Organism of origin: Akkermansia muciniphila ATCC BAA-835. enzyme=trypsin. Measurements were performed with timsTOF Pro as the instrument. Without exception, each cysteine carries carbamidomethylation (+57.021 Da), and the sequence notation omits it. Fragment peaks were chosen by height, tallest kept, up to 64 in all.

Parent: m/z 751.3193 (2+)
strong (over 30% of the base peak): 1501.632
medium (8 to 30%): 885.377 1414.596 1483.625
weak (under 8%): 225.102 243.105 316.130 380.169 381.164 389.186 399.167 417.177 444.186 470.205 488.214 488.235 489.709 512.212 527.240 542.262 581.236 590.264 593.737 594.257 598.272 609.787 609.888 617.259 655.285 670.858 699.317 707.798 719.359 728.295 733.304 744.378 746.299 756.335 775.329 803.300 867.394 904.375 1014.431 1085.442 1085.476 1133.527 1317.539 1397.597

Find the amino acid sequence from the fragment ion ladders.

Since the precursor at m/z 751.3193 has charge 2+, its neutral mass is 1500.624 Da.

Here is the y series, read from the C-terminus and starting from water plus a proton (19.018):
y2 243.105: +224.087 = a gap (could be H + S, in either order)
y3 380.169: +137.064 = H
y4 527.240: +147.071 = F
y5 598.272: +71.032 = A
y6 699.317: +101.045 = T
y7 756.335: +57.018 = G
y8 885.377: +129.042 = E
y9 1014.431: +129.054 = E
y10 1085.476: +71.045 = A
Last y ion to MH+: 416.16 = a gap, left open

For the b series, read from the N-terminus and start from a proton (1.007):
b? 316.130: +315.123 = a gap (could be E + W, in either order)
b? 417.177: +101.047 = T
b? 488.214: +71.037 = A
b? 617.259: +129.045 = E
b? 746.299: +129.040 = E
b? 904.375: +158.076 = a gap (could be A + S, or G + T, in either order)

Sequence with mass gaps: [gap 315.123]TAEEGTAFH[gap 224.087].

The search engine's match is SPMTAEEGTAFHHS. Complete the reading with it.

Gap 315.123 -> SPM (315.125)
Gap 224.087 -> HS (224.091)
Whole peptide: calculated 1500.630 Da, measured 1500.624.

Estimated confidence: firm, 99%
Fragment annotation:
  1501.63 parent
  1414.60 y13
  885.38 y8
  417.18 b4
  746.30 b7
  707.80 y13(2+)
  756.34 y7
  1317.54 y12
  1014.43 y9
  617.26 b6
  598.27 y5
  488.21 b5
  699.32 y6
  389.19 a4
  728.30 b7-18
  904.38 b9
  243.11 y2
  380.17 y3
  470.21 b5-18
  399.17 b4-18
  527.24 y4
  1085.48 y10
  225.10 y2-18
  316.13 b3